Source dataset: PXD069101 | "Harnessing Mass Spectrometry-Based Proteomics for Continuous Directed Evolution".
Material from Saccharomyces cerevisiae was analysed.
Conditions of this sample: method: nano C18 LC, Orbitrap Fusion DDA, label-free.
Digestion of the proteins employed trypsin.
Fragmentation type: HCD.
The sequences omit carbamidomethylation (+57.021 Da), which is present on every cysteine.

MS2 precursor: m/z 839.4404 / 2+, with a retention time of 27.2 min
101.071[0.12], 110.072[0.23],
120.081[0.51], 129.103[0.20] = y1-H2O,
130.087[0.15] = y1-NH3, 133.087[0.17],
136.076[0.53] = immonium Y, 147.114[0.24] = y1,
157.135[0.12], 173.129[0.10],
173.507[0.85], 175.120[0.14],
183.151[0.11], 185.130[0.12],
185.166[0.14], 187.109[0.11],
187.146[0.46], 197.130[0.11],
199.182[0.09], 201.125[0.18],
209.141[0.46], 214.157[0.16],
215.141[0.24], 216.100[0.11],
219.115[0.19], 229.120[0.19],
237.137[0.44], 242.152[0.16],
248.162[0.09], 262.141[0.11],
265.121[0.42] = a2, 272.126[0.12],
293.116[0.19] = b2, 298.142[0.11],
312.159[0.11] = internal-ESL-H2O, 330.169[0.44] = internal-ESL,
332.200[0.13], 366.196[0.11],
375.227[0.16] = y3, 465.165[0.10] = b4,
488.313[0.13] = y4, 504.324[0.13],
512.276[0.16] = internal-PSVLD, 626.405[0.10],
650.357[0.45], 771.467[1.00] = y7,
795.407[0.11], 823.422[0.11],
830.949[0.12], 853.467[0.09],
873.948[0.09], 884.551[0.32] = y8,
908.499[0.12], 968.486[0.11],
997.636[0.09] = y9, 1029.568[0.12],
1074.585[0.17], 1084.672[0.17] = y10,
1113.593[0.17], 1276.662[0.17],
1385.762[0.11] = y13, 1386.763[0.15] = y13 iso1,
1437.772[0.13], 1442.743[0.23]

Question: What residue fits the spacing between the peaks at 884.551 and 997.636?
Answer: A gap of 113.085 fits leucine or isoleucine (L/I), residue mass 113.084.

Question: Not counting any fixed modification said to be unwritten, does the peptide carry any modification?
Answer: None.

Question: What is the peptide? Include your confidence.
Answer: YEGDESLIPSVLDLK, firm, 98%

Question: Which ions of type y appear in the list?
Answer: y1, y3, y4, y7, y8, y9, y10 and y13.

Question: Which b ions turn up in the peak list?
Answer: b2 and b4.

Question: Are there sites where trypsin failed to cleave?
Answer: No missed cleavages.

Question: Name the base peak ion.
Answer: The annotation at m/z 771.467 is y7, which stands for the last 7 residues (PSVLDLK), charge 1+.